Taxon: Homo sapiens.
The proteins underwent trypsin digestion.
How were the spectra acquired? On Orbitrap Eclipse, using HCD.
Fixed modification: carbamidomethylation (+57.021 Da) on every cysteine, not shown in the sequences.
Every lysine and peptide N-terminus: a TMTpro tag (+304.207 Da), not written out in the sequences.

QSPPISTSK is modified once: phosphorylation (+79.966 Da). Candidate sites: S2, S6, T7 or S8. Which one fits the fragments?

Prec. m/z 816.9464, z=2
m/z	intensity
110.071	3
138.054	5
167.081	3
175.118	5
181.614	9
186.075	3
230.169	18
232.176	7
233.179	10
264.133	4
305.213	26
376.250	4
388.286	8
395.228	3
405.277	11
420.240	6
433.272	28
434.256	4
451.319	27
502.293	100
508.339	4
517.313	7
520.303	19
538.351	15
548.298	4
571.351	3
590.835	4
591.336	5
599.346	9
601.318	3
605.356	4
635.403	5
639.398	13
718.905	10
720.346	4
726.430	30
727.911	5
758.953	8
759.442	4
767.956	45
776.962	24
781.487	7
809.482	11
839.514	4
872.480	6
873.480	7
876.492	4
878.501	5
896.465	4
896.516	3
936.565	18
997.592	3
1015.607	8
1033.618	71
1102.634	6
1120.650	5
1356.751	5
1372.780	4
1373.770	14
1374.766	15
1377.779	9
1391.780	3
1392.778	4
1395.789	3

It is on S2, making the peptide QS[Phospho]PPISTSK. The signal assigned to y4 at 726.430, y6 at 936.565 and y7 at 1033.618 is compatible with S2 and not with S6. y4 at 726.430, y6 at 936.565 and y7 at 1033.618 can be explained by S2 but not by T7. y4 at 726.430, y6 at 936.565 and y7 at 1033.618: consistent with S2, not with S8.

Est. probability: 0.99
Fragment annotation:
- 451.319: y1
- 538.351: y2
- 639.398: y3
- 726.430: y4
- 839.514: y5
- 936.565: y6
- 1033.618: y7
- 517.313: y7++
- 433.272: b1
- 1015.607: y7-H2O
- 1102.634: y8-H3PO4
- 502.293: b2-H3PO4
- 599.346: b3-H3PO4
- 809.482: b5-H3PO4
- 896.516: b6-H3PO4
- 405.277: a1
- 767.956: p-H3PO4++
- 395.228: int PPIS
- 305.213: tag ion